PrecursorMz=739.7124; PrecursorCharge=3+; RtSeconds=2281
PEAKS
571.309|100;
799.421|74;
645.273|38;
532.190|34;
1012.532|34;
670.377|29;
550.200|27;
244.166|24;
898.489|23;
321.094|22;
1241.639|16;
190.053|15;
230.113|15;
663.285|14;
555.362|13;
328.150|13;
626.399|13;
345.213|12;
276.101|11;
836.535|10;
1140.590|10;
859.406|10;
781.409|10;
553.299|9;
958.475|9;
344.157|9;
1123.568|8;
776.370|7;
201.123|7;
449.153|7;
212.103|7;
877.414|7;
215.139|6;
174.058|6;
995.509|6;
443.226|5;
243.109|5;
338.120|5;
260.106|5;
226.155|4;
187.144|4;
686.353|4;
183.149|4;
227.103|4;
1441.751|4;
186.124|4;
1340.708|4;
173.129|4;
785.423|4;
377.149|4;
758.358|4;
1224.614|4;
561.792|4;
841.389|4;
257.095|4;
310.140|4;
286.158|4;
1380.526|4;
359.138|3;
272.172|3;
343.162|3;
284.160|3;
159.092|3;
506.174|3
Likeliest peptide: [Acetyl]-MM[Oxidation]QTLLTVTQNVEVPETPK
Assignment confidence: 60%
Could also be: [Acetyl]-M[Oxidation]MQTLLTVTQNVEVPETPK, probability 40%
From protein: Melanoma-associated antigen D2 (MAGED2, Q9UNF1); Taxon: Homo sapiens
Ions assigned, taking the likeliest candidate: int(TV-CO) at 173.129 | b1 at 174.058 | int(TL-CO) at 187.144 | int(TV) at 201.123 | int(QT-H2O) at 212.103 | int(TL) at 215.139 | y2-H2O at 226.155 | int(PE) at 227.103 | int(QT) at 230.113 | int(QN) at 243.109 | y2 at 244.166 | b2-CH4SO at 257.095 | int(M[Oxidation]Q) at 276.101 | y5^2 at 286.158 | int(PET-H2O) at 310.140 | b2 at 321.094 | int(PET) at 328.150 | int(NVE) at 343.162 | int(TQN) at 344.157 | y3 at 345.213 | int(M[Oxidation]QT-H2O) at 359.138 | int(M[Oxidation]QT) at 377.149 | int(VTQN) at 443.226 | b3 at 449.153 | b4-H2O at 532.190 | b4 at 550.200 | y5-H2O at 553.299 | y10-H2O^2 at 561.792 | y5 at 571.309 | b5-H2O at 645.273 | b5 at 663.285 | y6 at 670.377 | b6-H2O at 758.358 | b6 at 776.370 | y7-H2O at 781.409 | y7 at 799.421 | b7-H2O at 859.406 | b7 at 877.414 | y8 at 898.489 | b8-H2O at 958.475 | y9-NH3 at 995.509 | y9 at 1012.532 | y10-NH3 at 1123.568 | y10 at 1140.590 | y11-NH3 at 1224.614 | y11 at 1241.639 | y12 at 1340.708 | y13 at 1441.751

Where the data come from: Sample: Homo sapiens. Conditions of this sample: strain: HEK293T; material: cells; treatment: MAGED2 wild type bait; genotype: MAGED2 wild type. Fragmentation was carried out by HCD.